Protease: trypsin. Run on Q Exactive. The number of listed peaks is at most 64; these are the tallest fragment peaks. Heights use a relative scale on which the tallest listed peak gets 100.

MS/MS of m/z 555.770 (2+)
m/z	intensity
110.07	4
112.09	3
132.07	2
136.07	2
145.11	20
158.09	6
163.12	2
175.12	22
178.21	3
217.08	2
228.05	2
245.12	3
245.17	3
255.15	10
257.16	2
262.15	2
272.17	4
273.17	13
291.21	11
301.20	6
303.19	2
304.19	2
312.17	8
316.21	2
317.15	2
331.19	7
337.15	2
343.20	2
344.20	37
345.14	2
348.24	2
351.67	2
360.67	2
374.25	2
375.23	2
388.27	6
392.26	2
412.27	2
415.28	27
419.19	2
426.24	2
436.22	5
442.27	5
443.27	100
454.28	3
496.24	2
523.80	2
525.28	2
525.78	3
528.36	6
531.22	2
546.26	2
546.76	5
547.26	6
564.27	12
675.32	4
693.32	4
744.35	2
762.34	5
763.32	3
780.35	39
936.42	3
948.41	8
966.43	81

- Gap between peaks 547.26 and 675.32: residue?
  With a residue mass of 128.06, glutamine (Q) matches the gap of 128.06.

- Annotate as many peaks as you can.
  175.12 = y1; 262.15 = y2; 436.22 = y4; 564.27 = y5; 693.32 = y6; 780.35 = y7; 331.19 = b1; 547.26 = b3; 675.32 = b4; 936.42 = b7; 158.09 = y1-NH3; 245.12 = y2-NH3; 419.19 = y4-NH3; 546.26 = y5-H2O; 763.32 = y7-NH3; 744.35 = b5-H2O; 303.19 = a1; 546.76 = prec-H2O 2+; 345.14 = internal SEQ; 112.09 = immonium R-NH3; 145.11 = whole tag

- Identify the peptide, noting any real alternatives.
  {"[iTRAQ4plex]-WSEQSSSR": 0.99}

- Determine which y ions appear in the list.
  y1, y2, y4, y5, y6 and y7.

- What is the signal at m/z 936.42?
  The peak at m/z 936.42 belongs to b7, i.e. the first 7 residues (WSEQSSS), charge 1+.

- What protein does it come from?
  ADP-ribosylation factor GTPase-activating protein 3 (Arfgap3, A0A0R4J0T8), residues 356 to 363.

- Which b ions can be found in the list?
  b1, b3, b4 and b7.